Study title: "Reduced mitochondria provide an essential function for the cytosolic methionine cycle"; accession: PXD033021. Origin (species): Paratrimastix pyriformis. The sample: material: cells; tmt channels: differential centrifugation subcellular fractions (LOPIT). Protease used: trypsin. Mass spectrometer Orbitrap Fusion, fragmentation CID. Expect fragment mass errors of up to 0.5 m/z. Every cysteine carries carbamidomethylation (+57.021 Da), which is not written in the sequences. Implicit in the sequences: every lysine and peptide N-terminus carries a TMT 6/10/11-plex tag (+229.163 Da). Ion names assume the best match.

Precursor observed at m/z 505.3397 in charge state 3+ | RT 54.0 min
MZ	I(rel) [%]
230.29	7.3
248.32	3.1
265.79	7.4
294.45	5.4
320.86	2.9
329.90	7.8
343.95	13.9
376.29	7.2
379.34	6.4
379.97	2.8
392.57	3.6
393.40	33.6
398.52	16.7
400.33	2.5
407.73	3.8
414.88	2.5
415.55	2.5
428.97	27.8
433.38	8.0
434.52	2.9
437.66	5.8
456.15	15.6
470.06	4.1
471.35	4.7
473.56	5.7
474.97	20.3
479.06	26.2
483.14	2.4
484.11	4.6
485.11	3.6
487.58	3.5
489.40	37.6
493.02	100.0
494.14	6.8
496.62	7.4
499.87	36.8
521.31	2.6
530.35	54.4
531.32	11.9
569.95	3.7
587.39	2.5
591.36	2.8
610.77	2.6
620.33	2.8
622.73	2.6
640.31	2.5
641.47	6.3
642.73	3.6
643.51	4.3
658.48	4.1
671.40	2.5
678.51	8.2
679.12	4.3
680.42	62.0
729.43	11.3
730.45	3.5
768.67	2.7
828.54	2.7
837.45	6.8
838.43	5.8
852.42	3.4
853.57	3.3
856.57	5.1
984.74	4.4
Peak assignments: 329.90 [y4^2+], 343.95 [b2^2+], 376.29 [y1], 393.40 [b3^2+], 414.88 [y6^2+], 428.97 [b4^2+], 433.38 [y2], 434.52 [y2 isotope], 493.02 [b5^2+], 530.35 [y3], 531.32 [y3 isotope], 569.95 [b7^2+], 587.39 [b1], 729.43 [y5], 730.45 [y5 isotope], 828.54 [y6], 856.57 [b4], 984.74 [b5]
Peptide call: KVVAQPGK (near certain, 99%)
Modifications: only the fixed ones
Elemental formula: C61[13C]12H127N14[15N]3O16
Calculated mass: 1512.9960 Da
Intensity explained: 44%
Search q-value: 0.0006
Precursor neutral mass: 1512.997 Da